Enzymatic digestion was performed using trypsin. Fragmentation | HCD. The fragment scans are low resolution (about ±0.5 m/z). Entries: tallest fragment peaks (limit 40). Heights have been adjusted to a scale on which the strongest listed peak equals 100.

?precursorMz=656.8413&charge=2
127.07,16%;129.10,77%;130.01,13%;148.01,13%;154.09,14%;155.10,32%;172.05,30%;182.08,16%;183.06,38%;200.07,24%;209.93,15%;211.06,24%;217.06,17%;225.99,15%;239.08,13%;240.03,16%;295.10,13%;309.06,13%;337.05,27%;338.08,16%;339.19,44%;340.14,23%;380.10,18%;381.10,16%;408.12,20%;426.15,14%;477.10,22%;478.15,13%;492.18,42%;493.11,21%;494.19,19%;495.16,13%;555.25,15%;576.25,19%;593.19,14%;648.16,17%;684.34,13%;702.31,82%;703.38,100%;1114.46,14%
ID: QAGPASVPLKSEE (prob. 90%)
Chemical formula: C56H93N15O21; Theoretical neutral mass: 1311.6670 Da; Precursor mass error: +0.8 ppm; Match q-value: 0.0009; Peptide ends: one end was not made by the enzyme
Assignments: 148.01: y1; 172.05: a2; 182.08: b2-H2O; 183.06: b2-NH3; 200.07: b2; 239.08: b3-H2O; 240.03: b3-NH3; 337.05: b4-NH3; 408.12: b5-NH3; 492.18: y4; 593.19: b7-H2O or y12++; 684.34: y6-H2O; 702.31: y6